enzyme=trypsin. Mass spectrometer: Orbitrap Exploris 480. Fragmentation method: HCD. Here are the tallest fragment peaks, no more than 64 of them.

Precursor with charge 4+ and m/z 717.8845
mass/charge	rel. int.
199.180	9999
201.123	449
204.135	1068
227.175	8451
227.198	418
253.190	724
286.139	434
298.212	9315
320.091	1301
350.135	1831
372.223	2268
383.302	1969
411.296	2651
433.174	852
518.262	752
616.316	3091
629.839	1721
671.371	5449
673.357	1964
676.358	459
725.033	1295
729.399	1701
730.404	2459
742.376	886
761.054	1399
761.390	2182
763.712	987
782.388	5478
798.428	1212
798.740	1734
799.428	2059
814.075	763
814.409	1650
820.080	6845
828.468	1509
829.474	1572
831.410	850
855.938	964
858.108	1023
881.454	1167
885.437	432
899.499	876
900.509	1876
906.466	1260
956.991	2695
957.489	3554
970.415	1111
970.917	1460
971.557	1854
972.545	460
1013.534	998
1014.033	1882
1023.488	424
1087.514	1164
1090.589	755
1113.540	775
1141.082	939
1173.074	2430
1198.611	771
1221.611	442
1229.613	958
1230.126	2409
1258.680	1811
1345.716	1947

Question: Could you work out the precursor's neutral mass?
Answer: With 1.00728 as the proton mass, (m/z − 1.00728) × 4 = 2867.509 Da.

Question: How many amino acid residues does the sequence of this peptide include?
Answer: Its length is 28 residues.

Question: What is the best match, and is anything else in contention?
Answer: ILAILGDM(+15.99)ITTDHISPAGSFKPTTPAGK
Assignment confidence: secure, 99%

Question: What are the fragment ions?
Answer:
- 199.180: a2
- 298.212: b3
- 227.175: b2
- 820.080: y24^3
- 782.388: y23^3
- 671.371: y7
- 957.489: y19^2 M+1
- 956.991: y19^2
- 411.296: b4
- 1173.074: y23^2
- 372.223: y4
- 799.428: b23^3
- 383.302: a4
- 673.357: y14^2
- 1345.716: y14
- 1014.033: y20^2 M+1
- 1258.680: y13
- 629.839: y13^2
- 320.091: int. GDM(+15.99)
- 725.033: y21^3
- 906.466: y18^2
- 798.428: y16^2
- 881.454: y26^3
- 204.135: y2
- 1013.534: y20^2
- 855.938: y17^2
- 1229.613: y24^2
- 1141.082: y23-64^2
- 433.174: int. LGDM(+15.99)
- 1090.589: y11
- 201.123: int. IS
- 286.139: int. LGD